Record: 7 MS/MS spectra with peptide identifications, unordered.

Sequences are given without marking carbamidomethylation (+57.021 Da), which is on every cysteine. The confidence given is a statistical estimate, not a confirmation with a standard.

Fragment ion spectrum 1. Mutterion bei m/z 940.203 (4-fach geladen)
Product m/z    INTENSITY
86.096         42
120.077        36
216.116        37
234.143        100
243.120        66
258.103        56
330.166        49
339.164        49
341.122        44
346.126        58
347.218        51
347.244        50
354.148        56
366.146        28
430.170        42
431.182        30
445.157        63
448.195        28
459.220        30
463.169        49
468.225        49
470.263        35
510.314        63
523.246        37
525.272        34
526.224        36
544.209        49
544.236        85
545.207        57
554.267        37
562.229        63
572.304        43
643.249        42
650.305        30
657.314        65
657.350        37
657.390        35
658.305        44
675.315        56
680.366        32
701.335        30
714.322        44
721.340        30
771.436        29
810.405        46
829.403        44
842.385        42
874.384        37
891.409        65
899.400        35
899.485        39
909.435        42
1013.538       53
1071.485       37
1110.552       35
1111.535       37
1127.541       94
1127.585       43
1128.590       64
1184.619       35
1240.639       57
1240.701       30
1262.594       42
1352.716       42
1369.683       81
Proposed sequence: NSCTVITDLEEQLNQLTEDNAELNNQNFYLSK, probability 90%
Formula: C158H249N43O61S
Matched intensity: 33%
Bonds covered: 8 of 31
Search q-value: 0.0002
Fragment assignments:
234.143,y2
1127.541,y9
1369.683,y11
657.314,b6-H2O
891.409,y15-NH3++
445.157,b4-H2O
562.229,b5
346.126,internal TED
545.207,b5-NH3
1240.639,y10
675.315,b6
330.166,internal ITD
463.169,b4
544.209,b5-H2O
86.096,immonium L/I
657.350,y5

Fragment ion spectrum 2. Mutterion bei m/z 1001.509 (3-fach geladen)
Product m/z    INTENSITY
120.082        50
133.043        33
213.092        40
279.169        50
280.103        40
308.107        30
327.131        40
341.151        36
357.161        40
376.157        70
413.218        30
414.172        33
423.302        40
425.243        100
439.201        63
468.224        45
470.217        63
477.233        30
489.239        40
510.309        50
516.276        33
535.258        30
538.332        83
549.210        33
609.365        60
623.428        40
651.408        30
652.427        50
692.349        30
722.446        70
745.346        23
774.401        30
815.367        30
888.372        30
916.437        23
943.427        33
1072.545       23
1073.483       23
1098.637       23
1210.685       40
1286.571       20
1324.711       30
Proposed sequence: LPIVDIAPYDIGGPDQEFGVDVGPVCFL, probability 90%
Formula: C139H208N30O42S
Matched intensity: 47%
Bonds covered: 9 of 27
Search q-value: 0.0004
Fragment assignments:
425.243,internal PIVD
538.332,b5
722.446,b7
439.201,y3
609.365,internal PIVDIA
120.082,immonium F
279.169,y2
327.131,internal GGPD
423.302,b4
357.161,internal PVC
489.239,internal PYDI
1210.685,b11
133.043,immonium C(cam)
651.408,b6
692.349,y6
1324.711,b13

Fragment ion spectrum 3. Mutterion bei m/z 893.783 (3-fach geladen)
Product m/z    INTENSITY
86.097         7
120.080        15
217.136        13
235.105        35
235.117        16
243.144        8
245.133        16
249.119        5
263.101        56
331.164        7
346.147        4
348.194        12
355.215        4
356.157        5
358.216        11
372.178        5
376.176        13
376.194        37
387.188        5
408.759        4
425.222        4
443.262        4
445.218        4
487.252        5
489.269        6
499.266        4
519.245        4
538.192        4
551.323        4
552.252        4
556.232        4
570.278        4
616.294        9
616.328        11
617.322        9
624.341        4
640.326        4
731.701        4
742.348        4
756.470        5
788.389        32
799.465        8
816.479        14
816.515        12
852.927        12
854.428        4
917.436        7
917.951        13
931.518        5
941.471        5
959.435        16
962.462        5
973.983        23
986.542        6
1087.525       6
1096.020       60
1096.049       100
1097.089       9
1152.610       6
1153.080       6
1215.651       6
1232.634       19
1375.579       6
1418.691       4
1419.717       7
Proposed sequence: DFLLPFLEEPMDTEADLQFRPR, probability 90%
Formula: C122H183N29O37S
Matched intensity: 48%
Bonds covered: 9 of 21
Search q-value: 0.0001
Fragment assignments:
1096.020,y18++
263.101,b2
376.194,b3
235.105,a2
788.389,y13++
973.983,y16++
1232.634,y10
120.080,immonium F
816.479,y6
348.194,a3
358.216,internal LPF
799.465,y6-NH3
917.436,y15++
86.097,immonium L/I
489.269,b4
1087.525,y18-NH3++
372.178,internal LEE
487.252,internal PFLE
931.518,y7
519.245,internal FLEE

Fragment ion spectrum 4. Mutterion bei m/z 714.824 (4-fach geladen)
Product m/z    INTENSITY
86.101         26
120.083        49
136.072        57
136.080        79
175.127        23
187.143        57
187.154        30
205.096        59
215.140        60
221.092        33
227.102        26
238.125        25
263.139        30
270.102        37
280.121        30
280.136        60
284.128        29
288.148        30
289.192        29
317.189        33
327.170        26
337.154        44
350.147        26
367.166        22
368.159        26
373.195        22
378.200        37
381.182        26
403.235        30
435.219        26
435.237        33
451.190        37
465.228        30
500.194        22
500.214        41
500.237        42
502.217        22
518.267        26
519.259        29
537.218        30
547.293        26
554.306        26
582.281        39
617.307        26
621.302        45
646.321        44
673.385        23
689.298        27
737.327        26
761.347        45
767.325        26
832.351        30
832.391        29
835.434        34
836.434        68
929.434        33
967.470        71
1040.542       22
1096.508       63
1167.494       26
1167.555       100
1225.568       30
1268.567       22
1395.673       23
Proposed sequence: VYYDGTVEQHPFGEAAYPADGADAGQK, probability 90%
Formula: C127H178N32O44
Matched intensity: 22%
Bonds covered: 8 of 26
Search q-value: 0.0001
Fragment assignments:
136.080,immonium Y
120.083,immonium F
761.347,y8
646.321,y7
500.237,y5-H2O
582.281,y12++
929.434,y10
263.139,b2
403.235,y4
465.228,y10++
832.391,y9
518.267,y5
381.182,y8++

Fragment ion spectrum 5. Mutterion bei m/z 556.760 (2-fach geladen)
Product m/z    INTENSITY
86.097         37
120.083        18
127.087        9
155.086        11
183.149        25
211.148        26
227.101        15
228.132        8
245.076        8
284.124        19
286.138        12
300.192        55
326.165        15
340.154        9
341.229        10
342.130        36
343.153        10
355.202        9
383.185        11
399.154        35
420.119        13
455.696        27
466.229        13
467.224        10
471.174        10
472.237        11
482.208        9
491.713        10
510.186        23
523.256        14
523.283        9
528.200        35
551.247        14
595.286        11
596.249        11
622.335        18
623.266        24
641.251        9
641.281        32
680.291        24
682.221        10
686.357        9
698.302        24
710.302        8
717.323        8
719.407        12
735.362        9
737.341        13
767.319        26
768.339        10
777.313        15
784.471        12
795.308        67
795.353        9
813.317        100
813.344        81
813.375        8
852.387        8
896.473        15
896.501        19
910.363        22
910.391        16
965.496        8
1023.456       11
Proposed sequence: GPEDEIGDPLA, probability 99%
Formula: C47H73N11O20
Matched intensity: 49%
Bonds covered: 8 of 10
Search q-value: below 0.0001
Fragment assignments:
813.317,b8
795.308,b8-H2O
300.192,y3
86.097,immonium L/I
342.130,internal PED
528.200,b5
399.154,b4
641.281,b6
680.291,b7-H2O
698.302,b7
623.266,b6-H2O
510.186,b5-H2O
284.124,b3
910.391,b9
227.101,internal PE
286.138,internal IGD
1023.456,b10
472.237,y5
471.174,internal PEDE
127.087,a2
245.076,internal ED

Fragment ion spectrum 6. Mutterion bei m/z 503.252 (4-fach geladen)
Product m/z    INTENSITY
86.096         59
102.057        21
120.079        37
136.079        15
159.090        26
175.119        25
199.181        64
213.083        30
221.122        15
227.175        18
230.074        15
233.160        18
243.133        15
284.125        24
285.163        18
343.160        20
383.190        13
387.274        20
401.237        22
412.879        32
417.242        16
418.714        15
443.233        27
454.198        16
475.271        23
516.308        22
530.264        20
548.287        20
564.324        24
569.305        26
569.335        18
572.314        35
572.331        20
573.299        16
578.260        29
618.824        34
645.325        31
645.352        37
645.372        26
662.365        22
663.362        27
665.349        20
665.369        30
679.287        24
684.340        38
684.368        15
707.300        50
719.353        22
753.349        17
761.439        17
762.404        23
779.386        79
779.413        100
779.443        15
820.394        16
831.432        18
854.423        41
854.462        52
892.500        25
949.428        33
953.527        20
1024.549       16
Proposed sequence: FLGTEPEPDAVGLDSGHIR, probability 90%
Formula: C88H136N24O30
Matched intensity: 36%
Bonds covered: 8 of 18
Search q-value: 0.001
Fragment assignments:
779.413,y7-H2O
86.096,immonium L/I
854.462,y8
684.340,y6
120.079,immonium F
618.824,y12++
412.879,y12+++
645.325,b6
569.305,y5
175.119,y1
284.125,internal PDA
953.527,y9
530.264,b5-H2O
343.160,internal DAVG
233.160,a2
285.163,y5++
1024.549,y10
418.714,y8-H2O++
383.190,internal PDAV

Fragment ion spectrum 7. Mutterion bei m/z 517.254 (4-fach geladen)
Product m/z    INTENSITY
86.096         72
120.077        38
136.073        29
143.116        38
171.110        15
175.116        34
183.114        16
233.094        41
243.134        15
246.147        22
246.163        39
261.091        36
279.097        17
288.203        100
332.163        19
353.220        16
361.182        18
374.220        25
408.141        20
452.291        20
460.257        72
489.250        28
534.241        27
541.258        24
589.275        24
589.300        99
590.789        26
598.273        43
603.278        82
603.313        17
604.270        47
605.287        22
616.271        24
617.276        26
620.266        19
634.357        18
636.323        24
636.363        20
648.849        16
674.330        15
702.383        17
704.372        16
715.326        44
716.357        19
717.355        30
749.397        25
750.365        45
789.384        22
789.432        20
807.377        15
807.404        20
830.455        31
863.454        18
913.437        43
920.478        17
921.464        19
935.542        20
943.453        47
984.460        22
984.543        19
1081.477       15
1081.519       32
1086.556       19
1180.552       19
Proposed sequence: MEGGGAEVHAQLPSLEGDLR, probability 90%
Formula: C86H140N26O31S
Matched intensity: 29%
Bonds covered: 8 of 19
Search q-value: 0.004
Fragment assignments:
288.203,y2
589.300,y5
86.096,immonium L/I
460.257,y4
233.094,a2
261.091,b2
175.116,y1
534.241,b11++
590.789,b12++
1180.552,b12
702.383,y6

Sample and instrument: Source organism: Homo sapiens. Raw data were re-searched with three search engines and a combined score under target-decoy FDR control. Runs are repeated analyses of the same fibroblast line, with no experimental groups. The enzyme used for digestion was trypsin. Instrument of acquisition: TripleTOF 5600.